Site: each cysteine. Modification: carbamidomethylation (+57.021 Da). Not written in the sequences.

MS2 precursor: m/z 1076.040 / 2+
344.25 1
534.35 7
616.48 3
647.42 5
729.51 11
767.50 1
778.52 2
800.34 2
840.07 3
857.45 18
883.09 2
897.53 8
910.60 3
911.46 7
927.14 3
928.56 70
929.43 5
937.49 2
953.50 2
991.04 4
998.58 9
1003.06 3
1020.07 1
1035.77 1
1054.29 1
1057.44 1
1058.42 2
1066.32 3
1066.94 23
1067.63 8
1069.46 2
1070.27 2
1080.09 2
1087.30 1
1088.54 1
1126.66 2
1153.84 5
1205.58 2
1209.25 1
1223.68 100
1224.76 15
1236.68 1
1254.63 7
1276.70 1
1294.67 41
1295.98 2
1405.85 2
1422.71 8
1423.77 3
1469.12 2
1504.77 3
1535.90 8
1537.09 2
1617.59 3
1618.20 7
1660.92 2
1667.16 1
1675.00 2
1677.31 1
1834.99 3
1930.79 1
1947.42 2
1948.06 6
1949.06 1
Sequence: VAQWMLQAPGATSYIGCIGK
Confidence: confident, 99%
Modified residues: only the fixed ones
Calculated mass: 2150.0653 Da
Bonds covered: 12 of 19
Neutral mass: 2150.065 Da
Annotation: y5 at 534.35, b5 at 616.48, y6 at 647.42, b6 at 729.51, b7 at 857.45, y8 at 897.53, b8-H2O at 910.60, b8-NH3 at 911.46, y17(2+) at 927.14, b8 at 928.56, b8 isotope at 929.43, y18(2+) at 991.04, y9 at 998.58, precursor-H2O(2+) at 1066.94, b11 at 1153.84, y12 at 1223.68, y12 isotope at 1224.76, b12-H2O at 1236.68, b12 at 1254.63, y13-H2O at 1276.70, y13 at 1294.67, y14-NH3 at 1405.85, y14 at 1422.71, y14 isotope at 1423.77, b14 at 1504.77, y15 at 1535.90, y15 isotope at 1537.09, b16 at 1675.00, b18 at 1948.06, b18 isotope at 1949.06

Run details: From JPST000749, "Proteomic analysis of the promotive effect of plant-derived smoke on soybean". Sample conditions: organism: Glycine max (soybean). Protease: trypsin. Run on LTQ Orbitrap. Fragment masses are of low resolution, good to about 0.5 m/z.